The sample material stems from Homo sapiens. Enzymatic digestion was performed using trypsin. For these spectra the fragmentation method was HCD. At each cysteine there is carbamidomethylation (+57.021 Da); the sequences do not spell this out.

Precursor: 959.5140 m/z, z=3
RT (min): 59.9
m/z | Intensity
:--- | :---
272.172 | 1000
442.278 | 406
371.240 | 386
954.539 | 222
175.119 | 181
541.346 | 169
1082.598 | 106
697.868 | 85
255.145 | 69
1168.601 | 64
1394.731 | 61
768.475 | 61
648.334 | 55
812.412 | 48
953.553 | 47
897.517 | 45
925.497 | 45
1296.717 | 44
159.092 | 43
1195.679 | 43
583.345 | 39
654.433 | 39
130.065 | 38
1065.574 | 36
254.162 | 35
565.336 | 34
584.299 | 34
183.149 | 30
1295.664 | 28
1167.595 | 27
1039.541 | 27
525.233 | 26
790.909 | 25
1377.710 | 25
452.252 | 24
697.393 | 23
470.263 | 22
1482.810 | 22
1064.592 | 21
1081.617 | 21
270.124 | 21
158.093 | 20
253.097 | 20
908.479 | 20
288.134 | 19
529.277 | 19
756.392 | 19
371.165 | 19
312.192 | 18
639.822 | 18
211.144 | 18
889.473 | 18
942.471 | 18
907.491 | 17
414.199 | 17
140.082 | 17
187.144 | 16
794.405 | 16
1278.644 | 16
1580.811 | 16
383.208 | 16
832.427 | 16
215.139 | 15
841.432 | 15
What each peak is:
ion	m/z
y1	175.119
y2	272.172
y3	371.240
y4	442.278
y5	541.346
y6	654.433
y7	768.475
y8	897.517
y9	954.539
y10	1082.598
y11	1195.679
y12	1296.717
y13	1482.810
y24 3+	889.473
b2	211.144
b3	312.192
b5	470.263
b6	583.345
b7	697.393
b8	812.412
b9	925.497
b10	1039.541
b11	1167.595
b12	1295.664
b13	1394.731
b14	1580.811
y1-NH3	158.093
y2-H2O	254.162
y2-NH3	255.145
y10-NH3	1065.574
b5-H2O	452.252
b6-H2O	565.336
b8-H2O	794.405
b9-H2O	907.491
b9-NH3	908.479
b12-NH3	1278.644
b13-NH3	1377.710
a2	183.149
int(IT-CO)	187.144
int(IT)	215.139
int(WT-H2O)	270.124
int(WT)	288.134
int(NQQ)	371.165
int(GQ[Deamidated]NL)	414.199
int(WTLQ)	529.277
Imm-W	159.092
Best hit: PITGTINDLNQQVWTLQGQ[Deamidated]NLVAVPR (very strong)
PTMs: deamidation on Q19; Chemical formula: C127H206N36O40; Precursor error: +0.3 ppm; Intensity explained: 87%; Cleavages seen: 23 of 25; Source protein: Interleukin-36 gamma (IL36G, Q9NZH8); Location: 22-47; Taxon: Homo sapiens; Observed mass: 2875.520 Da; Order not fixed by the main ion series: P1-I2, G4-T5